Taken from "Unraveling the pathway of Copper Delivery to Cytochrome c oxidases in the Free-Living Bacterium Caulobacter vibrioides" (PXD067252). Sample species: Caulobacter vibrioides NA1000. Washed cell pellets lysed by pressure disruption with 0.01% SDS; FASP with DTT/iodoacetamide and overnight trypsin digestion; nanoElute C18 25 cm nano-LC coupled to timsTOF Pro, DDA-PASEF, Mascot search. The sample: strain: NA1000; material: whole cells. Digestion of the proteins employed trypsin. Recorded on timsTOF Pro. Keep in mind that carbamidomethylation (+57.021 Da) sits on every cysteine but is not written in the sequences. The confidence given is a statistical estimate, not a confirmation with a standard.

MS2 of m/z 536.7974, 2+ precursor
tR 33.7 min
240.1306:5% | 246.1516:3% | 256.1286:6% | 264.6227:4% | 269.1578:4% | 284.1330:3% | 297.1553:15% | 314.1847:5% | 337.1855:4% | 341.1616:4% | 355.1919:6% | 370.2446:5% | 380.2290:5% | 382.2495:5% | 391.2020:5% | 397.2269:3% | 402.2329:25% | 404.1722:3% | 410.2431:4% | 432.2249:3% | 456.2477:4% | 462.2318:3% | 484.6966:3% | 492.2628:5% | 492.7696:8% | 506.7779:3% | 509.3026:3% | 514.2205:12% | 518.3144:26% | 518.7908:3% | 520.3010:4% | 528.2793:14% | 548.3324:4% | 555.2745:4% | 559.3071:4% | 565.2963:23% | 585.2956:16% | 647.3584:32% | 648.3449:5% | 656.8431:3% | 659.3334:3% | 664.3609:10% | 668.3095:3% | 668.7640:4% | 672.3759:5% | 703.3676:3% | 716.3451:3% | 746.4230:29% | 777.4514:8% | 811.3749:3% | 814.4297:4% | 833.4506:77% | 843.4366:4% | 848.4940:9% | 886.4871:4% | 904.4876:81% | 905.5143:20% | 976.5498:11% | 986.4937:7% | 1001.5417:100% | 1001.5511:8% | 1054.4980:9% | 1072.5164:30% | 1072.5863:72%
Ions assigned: 518.3144: y4 | 647.3584: y5 +E | 746.4230: y6 +V | 833.4506: y7 +S | 904.4876: y8 +A | 1001.5417: y9 +P | 240.1306: b3 +APA | 555.2745: b6 +SVE | 370.2446: y3-17 | 886.4871: y8-18 | 492.2628: y9-18^2+ | 492.7696: y9-17^2+ | 668.3095: b7-18 | 528.2793: prec-17^2+ | 256.1286: int. PAS
Interpretation: APASVEMVLR
How sure: confident
Error: +5.2 ppm; Share of listed intensity explained: 49%; Backbone bonds with an ion: 6 of 9; Protein: Uncharacterized protein (CCNA_02395, A0A0H3C9P1); Location: 6-15; Organism: Caulobacter vibrioides; Precursor neutral mass: 1071.580 Da; Cleavage: one end was not made by the enzyme; Residues the ladder does not order: M7-R10